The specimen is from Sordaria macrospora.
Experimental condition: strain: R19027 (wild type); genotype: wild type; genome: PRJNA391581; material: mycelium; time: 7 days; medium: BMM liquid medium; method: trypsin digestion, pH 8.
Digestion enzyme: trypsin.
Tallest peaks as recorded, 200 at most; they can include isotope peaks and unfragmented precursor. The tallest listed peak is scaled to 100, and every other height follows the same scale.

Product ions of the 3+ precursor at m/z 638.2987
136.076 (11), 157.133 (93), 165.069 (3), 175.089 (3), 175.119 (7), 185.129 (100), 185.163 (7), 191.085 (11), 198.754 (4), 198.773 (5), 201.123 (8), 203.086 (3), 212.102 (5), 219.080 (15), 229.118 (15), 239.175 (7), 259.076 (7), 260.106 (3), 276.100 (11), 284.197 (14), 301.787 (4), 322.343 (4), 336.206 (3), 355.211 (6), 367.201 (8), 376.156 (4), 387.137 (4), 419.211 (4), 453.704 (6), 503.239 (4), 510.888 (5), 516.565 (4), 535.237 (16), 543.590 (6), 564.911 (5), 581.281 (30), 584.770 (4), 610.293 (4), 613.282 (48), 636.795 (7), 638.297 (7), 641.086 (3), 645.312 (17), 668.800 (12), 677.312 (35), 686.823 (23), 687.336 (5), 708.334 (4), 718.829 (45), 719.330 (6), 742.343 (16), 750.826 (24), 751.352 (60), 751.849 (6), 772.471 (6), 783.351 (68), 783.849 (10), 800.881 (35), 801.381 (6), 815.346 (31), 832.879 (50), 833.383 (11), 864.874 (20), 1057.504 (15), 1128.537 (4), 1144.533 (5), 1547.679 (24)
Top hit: ALVEM(+15.99)QGVYC(+57.02)GNRPM(+15.99)R (confidence 99%)
Molecular formula: C78H129N25O25S3; Share of listed intensity explained: 68%; Backbone bonds with an ion: 10 of 15; Protein: RRM domain-containing protein (SMACR_01453, A0A8S8ZVD5); Position in protein: 194-209; Organism: Sordaria macrospora; Observed mass: 1911.874 Da
Fragment assignments:
- Y immonium, 136.076
- a2, 157.133
- y1, 175.119
- b2, 185.129
- internal VE-CO, 201.123
- internal VE, 229.118
- internal M(+15.99)Q, 276.100
- b3, 284.197
- y3-CH4SO, 355.211
- internal VEM(+15.99), 376.156
- y3, 419.211
- y7++, 453.704
- y8-CH4SO++, 503.239
- y8++, 535.237
- y10-CH4SO++, 581.281
- y9++, 584.770
- y10++, 613.282
- prec+++, 638.297
- y11-CH4SO++, 645.312
- y11-NH3++, 668.800
- y11++, 677.312
- y12-CH4SO++, 718.829
- y12-CH4SO++ isotope, 719.330
- y12++, 750.826
- y13-CH4SO++, 783.351
- y13-CH4SO++ isotope, 783.849
- y13++, 815.346
- y14-CH4SO++, 832.879
- y14-CH4SO++ isotope, 833.383
- y14++, 864.874